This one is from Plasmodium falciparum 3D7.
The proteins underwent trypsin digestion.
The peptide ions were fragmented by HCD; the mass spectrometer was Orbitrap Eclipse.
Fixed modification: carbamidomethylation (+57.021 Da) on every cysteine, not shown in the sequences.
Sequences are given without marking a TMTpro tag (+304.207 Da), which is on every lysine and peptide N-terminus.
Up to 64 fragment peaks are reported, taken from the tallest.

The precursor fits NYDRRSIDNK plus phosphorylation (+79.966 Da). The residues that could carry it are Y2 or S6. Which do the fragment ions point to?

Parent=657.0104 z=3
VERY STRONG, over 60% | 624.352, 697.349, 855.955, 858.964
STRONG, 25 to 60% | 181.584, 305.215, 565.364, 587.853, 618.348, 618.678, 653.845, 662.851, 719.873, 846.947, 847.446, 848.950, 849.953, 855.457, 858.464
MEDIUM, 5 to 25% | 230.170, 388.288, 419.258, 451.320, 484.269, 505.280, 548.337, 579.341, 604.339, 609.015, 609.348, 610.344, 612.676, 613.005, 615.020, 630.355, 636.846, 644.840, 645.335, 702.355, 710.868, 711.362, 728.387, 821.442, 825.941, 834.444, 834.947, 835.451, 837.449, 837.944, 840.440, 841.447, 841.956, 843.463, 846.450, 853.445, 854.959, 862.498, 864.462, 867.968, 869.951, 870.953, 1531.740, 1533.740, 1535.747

Checked against b5²⁺ at 505.280, b3 at 697.349 and b4 at 853.445: S6 fits, no fit for Y2. The position is S6, as in NYDRRS(ph)IDNK.

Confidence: 99%
Fragment assignments: [(305.215, "cleaved tag"), (419.258, "b1"), (451.320, "y1"), (505.280, "b5²⁺"), (548.337, "y2-NH3"), (565.364, "y2"), (587.853, "y7-H3PO4²⁺"), (624.352, "parent-H3PO4³⁺"), (636.846, "y7²⁺"), (653.845, "b8-H3PO4²⁺"), (697.349, "b3"), (710.868, "b9-H3PO4²⁺"), (853.445, "b4"), (862.498, "y5-H3PO4"), (1533.740, "y9-NH3")]